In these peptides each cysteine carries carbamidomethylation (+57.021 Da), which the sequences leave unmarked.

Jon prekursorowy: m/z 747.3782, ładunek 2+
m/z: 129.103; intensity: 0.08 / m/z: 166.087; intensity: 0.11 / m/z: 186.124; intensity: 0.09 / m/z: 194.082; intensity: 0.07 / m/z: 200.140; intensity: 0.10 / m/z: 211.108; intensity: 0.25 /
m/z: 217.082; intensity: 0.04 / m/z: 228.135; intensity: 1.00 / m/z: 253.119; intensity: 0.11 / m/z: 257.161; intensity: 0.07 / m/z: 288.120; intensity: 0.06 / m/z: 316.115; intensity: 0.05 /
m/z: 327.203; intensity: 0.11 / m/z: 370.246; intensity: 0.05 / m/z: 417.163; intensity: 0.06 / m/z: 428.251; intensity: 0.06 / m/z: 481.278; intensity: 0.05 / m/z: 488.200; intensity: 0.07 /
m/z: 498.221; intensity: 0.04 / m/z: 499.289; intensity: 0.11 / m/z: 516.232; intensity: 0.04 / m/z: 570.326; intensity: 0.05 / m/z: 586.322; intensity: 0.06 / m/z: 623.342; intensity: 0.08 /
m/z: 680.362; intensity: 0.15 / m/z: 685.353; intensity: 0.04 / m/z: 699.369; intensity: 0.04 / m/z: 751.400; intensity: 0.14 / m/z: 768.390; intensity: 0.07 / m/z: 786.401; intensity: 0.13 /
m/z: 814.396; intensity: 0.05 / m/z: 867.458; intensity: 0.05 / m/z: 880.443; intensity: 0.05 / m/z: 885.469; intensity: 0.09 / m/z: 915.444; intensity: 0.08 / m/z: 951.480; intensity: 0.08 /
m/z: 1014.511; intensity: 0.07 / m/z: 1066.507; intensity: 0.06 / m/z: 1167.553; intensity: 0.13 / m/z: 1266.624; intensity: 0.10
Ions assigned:
| m/z | ion |
|---|---|
| 166.087 | y1 |
| 253.119 | y2 |
| 623.342 | y5 |
| 680.362 | y6 |
| 751.400 | y7 |
| 880.443 | y8 |
| 951.480 | y9 |
| 1066.507 | y10 |
| 1167.553 | y11 |
| 1266.624 | y12 |
| 228.135 | b2 |
| 327.203 | b3 |
| 428.251 | b4 |
| 814.396 | b8 |
| 211.108 | b2-NH3 |
| 200.140 | a2 |
| 786.401 | a8 |
| 186.124 | internal GK |
| 217.082 | internal TD |
| 257.161 | internal AGK |
| 288.120 | internal TDA |
| 316.115 | internal DAE |
| 370.246 | internal AGKL |
| 417.163 | internal TDAE |
Sequences that fit:
#1 VQVTDAEAGKLESF - confident
Modified residues: none | Formula: C65H104N16O24 | Protein: Electron transfer flavoprotein subunit beta (etfb-1, Q9TXI4)

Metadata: Biological source: Caenorhabditis elegans. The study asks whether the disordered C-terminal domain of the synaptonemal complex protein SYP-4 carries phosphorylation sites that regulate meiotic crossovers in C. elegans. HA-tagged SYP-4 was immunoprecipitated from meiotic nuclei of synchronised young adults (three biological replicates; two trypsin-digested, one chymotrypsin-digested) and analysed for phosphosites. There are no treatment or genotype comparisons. The sample: strain: syp-4::ha(ie29); gfp::cosa-1(meIs8); genotype: HA-tagged SYP-4, GFP-tagged COSA-1; material: meiotic nuclei from germline; time: young adult (48 hours after L1); medium: peptone-enriched nematode growth medium with E. coli OP50; treatment: bait: anti-HA antibody (SYP-4::HA); extract: anti-HA immunoprecipitation, in-gel digestion. Proteolysis was carried out with chymotrypsin.